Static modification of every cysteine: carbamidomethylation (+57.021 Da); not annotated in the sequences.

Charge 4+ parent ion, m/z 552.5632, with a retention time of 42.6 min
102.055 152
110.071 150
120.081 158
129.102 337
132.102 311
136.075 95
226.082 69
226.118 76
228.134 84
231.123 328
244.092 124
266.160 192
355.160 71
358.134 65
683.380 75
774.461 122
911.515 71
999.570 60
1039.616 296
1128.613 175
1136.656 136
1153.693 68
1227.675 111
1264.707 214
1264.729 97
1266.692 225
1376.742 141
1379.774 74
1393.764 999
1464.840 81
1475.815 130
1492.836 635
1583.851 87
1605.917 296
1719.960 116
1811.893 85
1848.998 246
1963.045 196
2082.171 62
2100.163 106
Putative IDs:
1. KHPIKHQGLPQEVLNENLL 0.99
Mods: none; Molecular formula: C99H163N29O28; Cleavages seen: 11 of 18; From protein: Alpha-S1-casein (CSN1S1, P02662); Protein positions: 18-36; Protein's organism: Bos taurus; Precursor neutral mass: 2206.224 Da; Order not shown by the fragments: K1-H2, P3-L9
Annotated peaks:
132.102	y1
266.160	b2
1039.616	b9
1136.656	b10
1264.729	b11
1393.764	b12
1492.836	b13
1605.917	b14
1719.960	b15
1848.998	b16
1963.045	b17
1376.742	b12-NH3
1475.815	b13-NH3
1464.840	a13
226.082	NE-H2O internal
226.118	PQ internal
228.134	LN internal
244.092	NE internal
355.160	PQE internal
358.134	NEN internal
102.055	E immonium
110.071	H immonium

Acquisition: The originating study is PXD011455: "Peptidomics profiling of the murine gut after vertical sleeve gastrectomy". This sample is of Mus musculus origin. Recorded for this sample: extract: 80% acetonitrile supernatant, HLB solid phase extraction, reduced and alkylated peptides. Keep in mind that nobody digested this sample with a protease before measuring it. Spectra from Q Exactive.